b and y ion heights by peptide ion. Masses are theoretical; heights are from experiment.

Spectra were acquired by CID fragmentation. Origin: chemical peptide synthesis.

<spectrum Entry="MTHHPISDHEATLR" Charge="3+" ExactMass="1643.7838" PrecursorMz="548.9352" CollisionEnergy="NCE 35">
<x>175.119 195.129 233.095 254.110 288.203 295.169 359.179 363.698 370.154 389.251 402.695 421.212 460.208 460.288 464.728 507.213 521.270 528.738 569.796 589.330 593.259 604.266 628.777 638.326 679.301 706.855 717.350 726.389 735.843 757.379 804.382 841.416 919.409 928.448 1041.532 1056.468 1138.585 1275.644</x>
<rel>22 1 3 1 4 1 3 60 23 11 2 8 59 59 64 70 13 18 100 50 24 1 4 58 6 35 5 29 2 21 1 9 11 35 6 1 9 1</rel>
<label>"y1+" "y3++" "b2+" "b4++" "y2+" "y5++" "b6++" "y6++" "b3+" "y3+" "b7++" "y7++" "b8++" "y4+" "y8++" "b4+" "y9++" "b9++" "y10++" "y5+" "b10++" "b5+" "b11++" "y11++" "b12++" "y12++" "b6+" "y6+" "b13++" "y13++" "b7+" "y7+" "b8+" "y8+" "y9+" "b9+" "y10+" "y11+"</label>
</spectrum>

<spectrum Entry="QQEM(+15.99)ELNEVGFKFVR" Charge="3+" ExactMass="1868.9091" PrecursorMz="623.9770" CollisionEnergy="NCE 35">
<x>175.119 211.132 257.124 274.187 275.179 348.713 377.224 386.167 421.256 426.758 491.279 548.301 549.351 604.843 669.364 696.419 725.338 742.882 753.441 798.872 807.403 848.406 852.509 871.433 889.372 981.552 1018.415 1095.595 1117.483 1208.679</x>
<rel>1 1 2 3 2 2 37 1 9 55 22 81 13 92 100 4 1 68 14 17 79 2 5 5 1 1 3 1 1 1</rel>
<label>"y1+" "y3++" "b2+" "y2+" "y4++" "y5++" "y6++" "b3+" "y3+" "y7++" "y8++" "y9++" "y4+" "y10++" "y11++" "y5+" "b12++" "y12++" "y6+" "b13++" "y13++" "b14++" "y7+" "y14++" "b7+" "y8+" "b8+" "y9+" "b9+" "y10+"</label>
</spectrum>

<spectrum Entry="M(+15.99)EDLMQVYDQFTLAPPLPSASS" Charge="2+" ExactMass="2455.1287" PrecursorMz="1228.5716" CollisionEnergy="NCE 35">
<x>448.204 505.196 561.288 658.341 755.393 826.430 863.364 939.515 1026.427 1040.562 1141.454 1187.631 1269.513 1315.689 1416.581 1430.716 1517.629 1593.780 1630.713 1692.848 1701.750 1798.803 1820.906 1951.947</x>
<rel>9 1 1 2 100 83 2 1 7 6 1 4 1 1 6 4 1 19 87 1 81 1 1 1</rel>
<label>"y5+" "b4+" "y6+" "y7+" "y8+" "y9+" "b7+" "y10+" "b8+" "y11+" "b9+" "y12+" "b10+" "y13+" "b11+" "y14+" "b12+" "y15+" "b13+" "y16+" "b14+" "b15+" "y17+" "y18+"</label>
</spectrum>

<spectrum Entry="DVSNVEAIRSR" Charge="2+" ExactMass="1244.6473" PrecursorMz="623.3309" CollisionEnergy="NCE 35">
<x>175.119 215.103 262.151 301.690 302.135 366.212 415.746 416.178 418.252 472.767 515.246 516.283 531.336 536.275 565.817 602.373 644.289 715.326 731.416 828.410 830.484 944.527 984.511 1031.559 1071.543</x>
<rel>1 2 3 3 2 1 4 4 2 3 4 11 3 1 100 10 1 3 3 1 2 1 2 1 2</rel>
<label>"y1+" "b2+" "y2+" "y5++" "b3+" "y6++" "y7++" "b4+" "y3+" "y8++" "b5+" "y9++" "y4+" "b10++" "y10++" "y5+" "b6+" "b7+" "y6+" "b8+" "y7+" "y8+" "b9+" "y9+" "b10+"</label>
</spectrum>

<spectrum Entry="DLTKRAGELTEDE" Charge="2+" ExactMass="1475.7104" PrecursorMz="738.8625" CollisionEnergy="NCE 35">
<x>229.118 263.087 330.166 343.203 392.130 436.235 458.261 493.178 510.236 543.301 574.283 606.262 607.822 614.362 624.807 665.336 681.349 685.399 742.421 792.326 863.363 871.463 984.547 1019.464 1085.595 1147.559 1214.638 1248.607 1329.664</x>
<rel>1 3 1 1 1 1 1 5 1 4 4 5 16 7 9 100 19 5 1 1 2 14 18 10 6 3 3 3 1</rel>
<label>"b2+" "y2+" "b3+" "b6++" "y3+" "b8++" "b4+" "y4+" "y9++" "b10++" "y10++" "y5+" "b11++" "b5+" "y11++" "b12++" "y12++" "b6+" "b7+" "y7+" "y8+" "b8+" "b9+" "y9+" "b10+" "y10+" "b11+" "y11+" "b12+"</label>
</spectrum>

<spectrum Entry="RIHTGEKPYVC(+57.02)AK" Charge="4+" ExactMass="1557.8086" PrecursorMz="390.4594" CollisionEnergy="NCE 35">
<x>136.422 147.113 170.105 189.112 204.129 218.150 232.126 239.128 254.653 270.192 332.172 347.685 351.180 361.530 369.186 378.181 384.862 407.251 411.733 430.548 433.234 447.896 460.259 471.575 477.249 508.299 526.266 541.791 565.320 576.790 591.325 640.312 645.319 671.340 694.363 701.861 737.365 865.460</x>
<rel>3 7 1 1 7 3 3 2 6 7 1 6 3 100 43 32 36 17 4 2 8 48 1 34 22 11 15 36 1 26 3 7 1 2 2 1 4 1</rel>
<label>"b3+++" "y1+" "b4+++" "b5+++" "b3++" "y2+" "b6+++" "y4++" "b4++" "b2+" "y8+++" "b6++" "y9+++" "b9+++" "y6++" "y3+" "y10+++" "b3+" "b7++" "y11+++" "y7++" "b11+++" "b8++" "b12+++" "y4+" "b4+" "y9++" "b9++" "b5+" "y10++" "b10++" "y5+" "y11++" "b11++" "b6+" "y12++" "y6+" "y7+"</label>
</spectrum>

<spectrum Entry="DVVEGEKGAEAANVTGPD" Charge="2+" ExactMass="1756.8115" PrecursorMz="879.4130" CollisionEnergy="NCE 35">
<x>288.119 314.171 389.167 443.214 443.219 488.235 500.235 507.741 543.259 565.278 578.778 602.278 629.278 635.799 658.310 673.315 685.333 722.831 735.857 744.352 757.373 764.368 772.365 812.894 814.394 821.900 885.431 944.432 1001.453 1014.474 1085.511 1129.548 1156.548 1258.591 1270.591 1315.612 1369.659 1444.655 1470.707 1527.729 1543.724</x>
<rel>16 1 45 6 6 11 1 1 1 1 1 52 10 2 1 26 11 8 7 29 5 9 16 4 3 1 3 2 15 40 36 6 100 1 19 9 72 3 43 34 1</rel>
<label>"y3+" "b3+" "y4+" "b4+" "b9++" "y5+" "b5+" "b10++" "b11++" "y12++" "b12++" "y6+" "b6+" "b13++" "y14++" "y7+" "b14++" "y15++" "b15++" "y8+" "b7+" "b16++" "y16++" "b17++" "b8+" "y17++" "b9+" "y10+" "y11+" "b10+" "b11+" "y12+" "b12+" "y13+" "b13+" "y14+" "b14+" "y15+" "b15+" "b16+" "y16+"</label>
</spectrum>

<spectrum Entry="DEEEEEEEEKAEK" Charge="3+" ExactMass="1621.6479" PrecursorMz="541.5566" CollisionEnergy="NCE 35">
<x>174.100 238.147 245.077 276.155 302.669 347.193 367.190 374.119 431.711 475.287 496.233 503.162 560.754 604.330 625.275 632.205 638.739 674.257 733.373 738.778 754.318 761.247 862.415 890.290 991.458 1019.332 1120.500 1148.375 1276.470 1347.507</x>
<rel>1 1 70 1 2 3 4 15 17 3 32 11 63 2 100 4 1 1 2 3 4 2 1 1 1 1 1 1 1 1</rel>
<label>"y3++" "y4++" "b2+" "y2+" "y5++" "y3+" "y6++" "b3+" "y7++" "y4+" "y8++" "b4+" "y9++" "y5+" "y10++" "b5+" "b10++" "b11++" "y6+" "b12++" "y12++" "b6+" "y7+" "b7+" "y8+" "b8+" "y9+" "b9+" "b10+" "b11+"</label>
</spectrum>

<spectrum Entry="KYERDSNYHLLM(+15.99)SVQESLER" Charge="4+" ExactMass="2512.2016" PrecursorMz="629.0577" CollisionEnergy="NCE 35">
<x>175.119 193.108 209.126 211.108 231.450 289.158 292.166 298.475 304.162 317.164 346.672 352.830 381.193 390.188 398.516 417.246 421.208 430.727 436.211 447.209 474.243 486.585 504.278 522.917 547.761 551.928 577.309 578.954 584.951 597.270 604.303 607.965 633.320 646.307 653.812 670.651 692.336 698.341 699.662 710.354 729.375 737.356 741.355 761.379 779.368 780.371 783.872 795.709 810.906 827.388 860.447 867.928 876.922 893.411 911.444 940.952 947.479 1005.473 1056.474 1094.515 1105.531 1111.529 1193.533 1207.599</x>
<rel>1 1 1 1 1 1 1 1 6 1 2 3 6 2 1 7 2 3 4 2 9 2 24 32 5 40 7 31 12 16 9 23 8 4 8 21 5 4 4 19 4 7 5 100 4 7 11 14 5 26 7 16 43 2 3 11 4 2 1 2 1 1 1 1</rel>
<label>"y1+" "b4+++" "y3++" "b3++" "b5+++" "b4++" "b2+" "b7+++" "y2+" "y5++" "b5++" "b8+++" "y6++" "b6++" "b9+++" "y3+" "b3+" "y7++" "b10+++" "b7++" "y8++" "y12+++" "y4+" "b12+++" "y9++" "b13+++" "b4+" "y14+++" "b14+++" "b9++" "y10++" "y15+++" "y5+" "y16+++" "b10++" "b16+++" "b5+" "y17+++" "b17+++" "b11++" "y12++" "b18+++" "y18+++" "y6+" "b6+" "b19+++" "b12++" "y19+++" "y13++" "b13++" "y7+" "y14++" "b14++" "b7+" "y15++" "b15++" "y8+" "b16++" "b8+" "y9+" "b18++" "y18++" "b9+" "y10+"</label>
</spectrum>